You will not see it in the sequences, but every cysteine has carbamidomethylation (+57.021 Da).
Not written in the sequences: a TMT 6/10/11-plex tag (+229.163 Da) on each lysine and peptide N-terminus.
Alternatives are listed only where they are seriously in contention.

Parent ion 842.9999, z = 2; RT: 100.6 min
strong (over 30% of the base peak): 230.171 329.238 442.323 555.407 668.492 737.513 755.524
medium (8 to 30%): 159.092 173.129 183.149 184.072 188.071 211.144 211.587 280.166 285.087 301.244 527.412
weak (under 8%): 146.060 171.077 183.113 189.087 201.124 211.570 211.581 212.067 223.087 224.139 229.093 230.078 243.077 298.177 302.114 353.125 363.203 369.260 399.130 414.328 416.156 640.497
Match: VLIISPLSTVNNW
Certainty: 30%
Other candidates: something else (70%)
Neutral mass: 1683.985 Da
Labelled peaks:
m/z 159.092: imm W
m/z 171.077: internal ST-H2O
m/z 173.129: internal IS-CO
m/z 183.113: internal IS-H2O
m/z 183.149: internal PL-CO
m/z 189.087: internal ST
m/z 201.124: internal IS
m/z 211.144: internal PL
m/z 229.093: internal NN
m/z 230.171: cleaved tag
m/z 280.166: internal ISP-H2O
m/z 298.177: internal ISP
m/z 301.244: a1
m/z 302.114: y2-NH3
m/z 329.238: b1
m/z 414.328: a2
m/z 416.156: y3-NH3
m/z 442.323: b2
m/z 527.412: a3
m/z 555.407: b3
m/z 640.497: a4
m/z 668.492: b4
m/z 737.513: b5-H2O
m/z 755.524: b5

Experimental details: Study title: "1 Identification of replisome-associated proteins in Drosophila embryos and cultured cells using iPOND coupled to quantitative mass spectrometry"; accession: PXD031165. The sample material stems from Drosophila melanogaster. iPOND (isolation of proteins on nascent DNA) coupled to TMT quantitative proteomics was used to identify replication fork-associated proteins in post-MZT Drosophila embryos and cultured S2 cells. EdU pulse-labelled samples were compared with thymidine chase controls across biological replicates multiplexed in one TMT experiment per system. Experimental condition: material: whole embryos; time: 3-5 h after egg laying (post-MZT); extract: iPOND streptavidin pull-down of EdU-labelled nascent chromatin; multiplexed conditions: EdU pulse and thymidine chase replicates. The proteins had been digested by trypsin. Peptides were fragmented with HCD.